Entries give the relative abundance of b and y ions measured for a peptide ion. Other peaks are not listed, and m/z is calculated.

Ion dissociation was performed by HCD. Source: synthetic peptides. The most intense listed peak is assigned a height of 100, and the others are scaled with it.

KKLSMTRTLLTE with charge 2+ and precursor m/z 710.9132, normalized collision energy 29
(148.060,9.2%) y1+
(249.108,25.0%) y2+
(257.197,30.1%) b2+
(362.192,3.4%) y3+
(370.281,21.9%) b3+
(457.313,3.6%) b4+
(473.779,1.7%) b8++
(475.276,0.9%) y4+
(530.321,22.3%) b9++
(586.863,53.7%) b10++
(588.354,3.9%) b5+
(637.387,43.7%) b11++
(646.866,48.6%) y11++
(689.401,3.4%) b6+
(732.425,4.6%) y6+
(833.473,13.6%) y7+
(845.503,2.0%) b7+
(964.513,13.9%) y8+
(1051.545,63.4%) y9+
(1059.634,8.5%) b9+
(1164.629,100.0%) y10+
(1172.718,10.3%) b10+
(1292.724,18.0%) y11+

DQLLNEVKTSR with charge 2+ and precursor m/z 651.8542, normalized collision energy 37
(175.119,6.4%) y1+
(244.093,100.0%) b2+
(262.151,3.9%) y2+
(357.177,26.1%) b3+
(363.199,10.8%) y3+
(417.227,4.6%) y7++
(470.261,2.2%) b4+
(473.769,5.1%) y8++
(491.294,14.3%) y4+
(530.311,4.1%) y9++
(584.304,1.0%) b5+
(590.362,20.1%) y5+
(713.346,1.3%) b6+
(719.405,15.3%) y6+
(833.448,60.6%) y7+
(946.532,49.0%) y8+
(1059.616,22.0%) y9+

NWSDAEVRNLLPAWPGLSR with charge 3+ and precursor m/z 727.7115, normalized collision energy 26
(262.151,0.4%) y2+
(265.158,3.3%) y5++
(301.130,20.7%) b2+
(358.198,2.7%) y6++
(388.162,3.1%) b3+
(432.257,1.4%) y4+
(442.243,41.0%) y8++
(498.785,3.1%) y9++
(503.188,0.8%) b4+
(529.309,26.1%) y5+
(536.744,15.4%) b9++
(593.286,25.6%) b10++
(649.828,8.9%) b11++
(698.354,0.7%) b12++
(703.268,0.5%) b6+
(715.389,8.6%) y6+
(733.873,0.7%) b13++
(739.933,4.5%) y13++
(786.426,5.3%) y7+
(802.337,0.5%) b7+
(804.454,3.4%) y14++
(826.913,1.7%) b14++
(839.973,10.7%) y15++
(883.478,100.0%) y8+
(897.487,14.1%) y16++
(941.003,75.1%) y17++
(958.438,1.6%) b8+
(996.562,4.4%) y9+
(1034.042,1.8%) y18++
(1072.481,3.3%) b9+
(1185.565,10.3%) b10+
(1298.649,18.3%) b11+

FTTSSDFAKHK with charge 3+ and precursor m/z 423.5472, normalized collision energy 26
(147.113,8.3%) y1+
(249.123,19.3%) b2+
(284.172,9.1%) y2+
(315.690,5.7%) y5++
(412.267,1.3%) y3+
(416.719,9.2%) y7++
(460.235,25.2%) y8++
(483.304,4.5%) y4+
(510.759,100.0%) y9++
(561.283,57.0%) y10++
(630.372,4.3%) y5+
(745.399,3.5%) y6+
(832.431,9.1%) y7+
(919.463,7.7%) y8+

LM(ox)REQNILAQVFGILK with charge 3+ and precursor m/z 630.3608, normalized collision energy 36
(147.113,11.4%) y1+
(260.197,27.9%) y2+
(261.127,1.8%) b2+
(337.668,9.3%) b5++
(373.281,7.4%) y3+
(394.690,61.8%) b6++
(430.302,27.1%) y4+
(451.232,27.9%) b7++
(507.774,2.8%) b8++
(546.270,3.1%) b4+
(577.371,53.9%) y5+
(674.329,21.0%) b5+
(676.439,33.6%) y6+
(788.372,100.0%) b6+
(804.498,25.2%) y7+
(875.535,84.6%) y8+
(901.456,47.0%) b7+
(988.619,43.3%) y9+
(1014.540,8.1%) b8+
(1085.577,3.6%) b9+

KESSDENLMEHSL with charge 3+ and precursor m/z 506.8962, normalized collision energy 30
(110.071,13.1%) immonium H
(132.102,7.8%) y1+
(219.134,6.2%) y2+
(258.145,6.2%) b2+
(274.122,0.8%) b5++
(308.642,10.8%) y5++
(338.643,6.8%) b6++
(345.177,8.6%) b3+
(356.193,44.1%) y3+
(365.184,10.0%) y6++
(395.664,6.2%) b7++
(422.205,1.9%) y7++
(432.209,8.2%) b4+
(452.206,5.7%) b8++
(485.235,75.9%) y4+
(547.236,54.4%) b5+
(582.248,0.6%) b10++
(616.276,100.0%) y5+
(631.272,0.6%) y11++
(650.777,0.8%) b11++
(676.278,40.1%) b6+
(694.293,1.2%) b12++
(729.360,19.9%) y6+
(790.321,72.3%) b7+
(843.403,6.0%) y7+
(903.405,12.5%) b8+

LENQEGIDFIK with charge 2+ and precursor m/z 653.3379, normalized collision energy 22
(147.113,29.2%) y1+
(243.134,96.7%) b2+
(260.197,14.3%) y2+
(357.177,21.3%) b3+
(407.265,17.8%) y3+
(475.253,3.1%) y8++
(485.235,23.1%) b4+
(522.292,44.5%) y4+
(532.275,100.0%) y9++
(596.796,18.6%) y10++
(614.278,30.3%) b5+
(671.299,4.1%) b6+
(692.398,77.4%) y6+
(784.384,8.6%) b7+
(821.440,52.7%) y7+
(899.411,6.6%) b8+
(949.499,19.2%) y8+
(1063.542,90.8%) y9+
(1159.563,8.6%) b10+
(1192.584,9.0%) y10+

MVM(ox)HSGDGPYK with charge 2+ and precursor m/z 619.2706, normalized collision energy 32
(147.113,38.7%) y1+
(231.116,43.6%) b2+
(310.176,4.3%) y2+
(378.152,27.5%) b3+
(407.229,8.6%) y3+
(430.698,35.7%) y8++
(464.250,91.5%) y4+
(464.686,4.1%) b9++
(504.216,85.8%) y9++
(515.211,10.6%) b4+
(553.750,37.2%) y10++
(602.242,9.1%) b5+
(636.299,33.8%) y6+
(723.331,85.4%) y7+
(774.291,29.1%) b7+
(831.312,17.1%) b8+
(860.390,100.0%) y8+
(1007.425,41.0%) y9+
(1091.428,14.3%) b10+
(1106.494,3.0%) y10+

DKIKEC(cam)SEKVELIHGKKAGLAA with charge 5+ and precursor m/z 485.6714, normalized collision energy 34
(161.092,100.0%) y2+
(244.129,59.6%) b2+
(274.176,5.3%) y3+
(307.679,6.5%) b5++
(331.198,3.7%) y4+
(357.213,46.0%) b3+
(358.227,19.0%) y8++
(387.694,2.9%) b6++
(406.545,11.1%) b10+++
(426.756,38.7%) y9++
(431.210,5.3%) b7++
(483.298,13.7%) y10++
(487.254,6.0%) b12+++
(495.732,5.8%) b8++
(530.330,13.7%) y6+
(539.840,20.7%) y11++
(550.989,14.0%) y16+++
(604.362,41.0%) y12++
(614.351,6.1%) b5+
(647.347,12.8%) y18+++
(653.896,16.1%) y13++
(673.835,16.0%) b11++
(675.038,11.8%) b17+++
(690.045,21.2%) y19+++
(698.717,8.8%) b18+++
(730.377,25.9%) b12++
(786.919,9.5%) b13++
(852.505,7.5%) y9+
(861.413,7.2%) b7+
(990.456,7.4%) b8+

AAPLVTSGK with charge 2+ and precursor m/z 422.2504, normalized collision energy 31
(143.081,15.6%) b2+
(147.113,12.9%) y1+
(204.134,10.4%) y2+
(240.134,3.7%) b3+
(291.166,18.9%) y3+
(351.213,100.0%) y7++
(392.214,39.0%) y4+
(491.282,78.4%) y5+
(604.366,56.3%) y6+
(701.419,37.5%) y7+